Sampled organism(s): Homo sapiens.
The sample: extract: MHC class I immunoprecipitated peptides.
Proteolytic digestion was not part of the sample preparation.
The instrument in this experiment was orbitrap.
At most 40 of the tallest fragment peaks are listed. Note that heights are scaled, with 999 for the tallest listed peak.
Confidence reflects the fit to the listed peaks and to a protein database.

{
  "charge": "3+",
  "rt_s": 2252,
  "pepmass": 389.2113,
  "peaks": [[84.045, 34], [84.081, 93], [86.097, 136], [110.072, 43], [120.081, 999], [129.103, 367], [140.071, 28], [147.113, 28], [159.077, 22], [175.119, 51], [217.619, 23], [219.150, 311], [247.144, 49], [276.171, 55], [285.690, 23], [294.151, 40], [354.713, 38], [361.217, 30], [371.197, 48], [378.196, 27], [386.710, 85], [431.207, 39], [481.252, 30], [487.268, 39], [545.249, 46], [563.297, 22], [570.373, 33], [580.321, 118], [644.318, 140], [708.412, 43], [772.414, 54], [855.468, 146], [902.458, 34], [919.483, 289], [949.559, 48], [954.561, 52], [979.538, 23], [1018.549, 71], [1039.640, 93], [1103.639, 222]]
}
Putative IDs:
1. FVFKVNHM[+15.9949]K | very strong
Modifications: oxidation on M8
Formula: C55H84N14O12S
Calculated monoisotopic mass: 1164.6114 Da
Share of listed intensity explained: 74%
Species: Homo sapiens
Neutral mass: 1164.612 Da
Order not fixed by the main ion series: none
Fragment matches: imm(K-NH3) = 84.08, imm(H) = 110.07, imm(F) = 120.08, y1-H2O = 129.10, y1 = 147.11, a2 = 219.15, b2 = 247.14, internal FK = 276.17, y2 = 294.15, y6-CH4SO 2+ = 354.71, y6-NH3 2+ = 378.20, y6 2+ = 386.71, y3 = 431.21, y4-CH4SO = 481.25, y4 = 545.25, y5-CH4SO = 580.32, y5 = 644.32, y6-CH4SO = 708.41, y6 = 772.41, y7-NH3 = 902.46, y7 = 919.48, y8 = 1018.55